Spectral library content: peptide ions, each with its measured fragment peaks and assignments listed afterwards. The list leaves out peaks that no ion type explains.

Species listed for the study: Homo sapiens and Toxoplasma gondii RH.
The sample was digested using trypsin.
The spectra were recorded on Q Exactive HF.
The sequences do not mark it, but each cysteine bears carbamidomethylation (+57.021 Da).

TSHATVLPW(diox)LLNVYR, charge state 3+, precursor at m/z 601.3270
136.076[37] "immonium Y"
175.119[62] "y(1)+"
199.181[45] "internal LL-CO"
227.176[42] "internal LL"
316.130[61] "internal PW(diox)"
397.183[61] "b(4)+"
429.214[63] "internal LPW(diox)"
437.252[47] "y(3)+"
480.221[114] "b(5)-H2O+"
498.230[108] "b(5)+"
534.264[57] "y(4)-NH3+"
546.796[68] "y(8)++"
551.294[364] "y(4)+"
579.289[317] "b(6)-H2O+"
597.299[227] "b(6)+"
664.381[394] "y(5)+"
692.375[67] "b(7)-H2O+"
710.388[258] "b(7)+"
777.459[414] "y(6)+"
978.504[189] "y(7)-NH3+"
995.525[274] "y(7)+"
1025.506[143] "b(9)+"
1092.584[1000] "y(8)+"
Est. probability: 90%

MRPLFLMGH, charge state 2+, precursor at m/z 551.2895
110.072[97] "immonium H"
120.081[156] "immonium F"
156.077[92] "y(1)+"
213.100[93] "y(2)+"
645.355[232] "b(5)+"
741.416[195] "b(6)-NH3+"
758.433[358] "b(6)+"
861.481[717] "a(7)+"
889.471[245] "b(7)+"
918.506[645] "a(8)+"
946.505[1000] "b(8)+"
Est. probability: 95%

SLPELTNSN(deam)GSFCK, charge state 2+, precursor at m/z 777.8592
173.129[55] "a(2)+"
199.108[77] "internal PE-CO"
227.103[203] "internal PE"
307.144[63] "y(2)+"
340.188[111] "internal LPE"
454.216[58] "y(3)+"
598.267[402] "y(5)+"
668.793[98] "y(12)-H2O++"
677.800[296] "y(12)++"
713.289[342] "y(6)+"
800.325[432] "y(7)+"
914.368[470] "y(8)+"
1015.418[1000] "y(9)+"
1110.483[227] "y(10)-H2O+"
1128.499[993] "y(10)+"
1257.550[317] "y(11)+"
1354.597[307] "y(12)+"
Est. probability: 99%

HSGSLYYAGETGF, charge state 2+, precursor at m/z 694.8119
120.081[163] "immonium F"
136.076[146] "immonium Y"
223.108[139] "y(2)+"
464.225[171] "b(5)-H2O+"
482.236[213] "b(5)+"
617.309[274] "a(6)+"
627.289[261] "b(6)-H2O+"
645.300[1000] "b(6)+"
780.366[360] "a(7)+"
790.360[372] "b(7)-H2O+"
808.366[886] "b(7)+"
851.407[191] "a(8)+"
879.394[317] "b(8)+"
936.421[771] "b(9)+"
1065.476[743] "b(10)+"
Est. probability: 99%